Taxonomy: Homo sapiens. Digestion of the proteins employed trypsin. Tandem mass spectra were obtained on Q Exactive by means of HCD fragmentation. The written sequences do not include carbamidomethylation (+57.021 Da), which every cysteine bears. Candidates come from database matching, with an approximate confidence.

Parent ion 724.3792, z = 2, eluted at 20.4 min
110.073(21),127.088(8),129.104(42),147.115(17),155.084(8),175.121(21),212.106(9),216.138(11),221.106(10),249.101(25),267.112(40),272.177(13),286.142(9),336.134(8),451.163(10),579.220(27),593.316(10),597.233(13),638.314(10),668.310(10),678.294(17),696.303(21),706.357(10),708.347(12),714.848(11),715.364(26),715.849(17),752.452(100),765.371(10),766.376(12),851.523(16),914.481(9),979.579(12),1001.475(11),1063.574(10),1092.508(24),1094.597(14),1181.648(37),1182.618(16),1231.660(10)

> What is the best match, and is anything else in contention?
EHSDQVPVGNIPR
Assignment confidence: 99%
Next best: none

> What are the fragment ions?
110.073 imm H, 175.121 y1, 249.101 b2-H2O, 267.112 b2, 272.177 y2, 336.134 b3-H2O, 451.163 b4-H2O, 579.220 b5-H2O, 597.233 b5, 668.310 a6, 678.294 b6-H2O, 696.303 b6, 715.364 precursor-H2O^2+, 752.452 y7, 851.523 y8, 979.579 y9, 1094.597 y10, 1181.648 y11

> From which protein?
DNA replication licensing factor MCM7 (MCM7, P33993), residues 239 to 251.

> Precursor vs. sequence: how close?
The theoretical m/z is 724.3680, which gives an error of +15.4 ppm.

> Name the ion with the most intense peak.
The m/z 752.452 peak is y7, meaning the last 7 residues (PVGNIPR), charge 1+.